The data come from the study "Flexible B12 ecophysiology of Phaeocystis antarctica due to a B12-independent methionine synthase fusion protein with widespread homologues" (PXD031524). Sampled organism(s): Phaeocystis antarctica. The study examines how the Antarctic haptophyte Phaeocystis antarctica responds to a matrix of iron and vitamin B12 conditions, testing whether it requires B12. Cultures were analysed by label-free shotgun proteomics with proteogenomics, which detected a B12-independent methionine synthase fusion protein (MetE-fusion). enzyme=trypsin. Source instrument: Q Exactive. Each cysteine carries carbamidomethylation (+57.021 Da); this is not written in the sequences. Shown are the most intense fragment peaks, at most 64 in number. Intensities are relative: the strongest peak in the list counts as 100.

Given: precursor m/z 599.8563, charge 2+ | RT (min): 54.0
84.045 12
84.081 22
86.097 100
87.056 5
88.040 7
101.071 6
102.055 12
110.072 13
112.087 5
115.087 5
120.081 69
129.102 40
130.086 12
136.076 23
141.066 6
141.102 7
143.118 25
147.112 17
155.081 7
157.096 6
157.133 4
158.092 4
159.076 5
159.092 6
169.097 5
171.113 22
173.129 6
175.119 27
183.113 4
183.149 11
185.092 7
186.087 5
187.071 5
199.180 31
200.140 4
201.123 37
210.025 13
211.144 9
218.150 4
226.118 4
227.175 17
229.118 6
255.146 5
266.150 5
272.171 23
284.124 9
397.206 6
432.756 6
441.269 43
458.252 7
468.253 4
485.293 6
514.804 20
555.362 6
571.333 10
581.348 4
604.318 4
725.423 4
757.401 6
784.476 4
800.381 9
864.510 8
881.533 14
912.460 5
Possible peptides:
1. AVFPSVIGRPR	99%
Modified residues: none; Molecular formula: C55H91N17O13; Calculated mass: 1197.6982 Da; Mass error: -0.1 ppm; Intensity explained: 47%; Neutral mass: 1197.698 Da
Fragment matches:
84.045 12 ?
84.081 22 ?
86.097 100 Imm-L/I
87.056 5 ?
88.040 7 ?
101.071 6 ?
102.055 12 ?
110.072 13 ?
112.087 5 Imm-R-NH3
115.087 5 ?
120.081 69 Imm-F
129.102 40 ?
130.086 12 ?
136.076 23 ?
141.066 6 ?
141.102 7 ?
143.118 25 a2
147.112 17 ?
155.081 7 ?
157.096 6 PS-CO internal
157.133 4 ?
158.092 4 y1-NH3
159.076 5 ?
159.092 6 ?
169.097 5 ?
171.113 22 b2
173.129 6 ?
175.119 27 y1
183.113 4 ?
183.149 11 ?
185.092 7 PS internal
186.087 5 ?
187.071 5 ?
199.180 31 ?
200.140 4 ?
201.123 37 ?
210.025 13 ?
211.144 9 ?
218.150 4 ?
226.118 4 ?
227.175 17 ?
229.118 6 ?
255.146 5 y2-NH3
266.150 5 ?
272.171 23 y2
284.124 9 ?
397.206 6 ?
432.756 6 y8-NH3++
441.269 43 y8++
458.252 7 ?
468.253 4 ?
485.293 6 y4
514.804 20 y9++
555.362 6 ?
571.333 10 ?
581.348 4 y5-NH3
604.318 4 ?
725.423 4 ?
757.401 6 ?
784.476 4 y7
800.381 9 ?
864.510 8 y8-NH3
881.533 14 y8
912.460 5 ?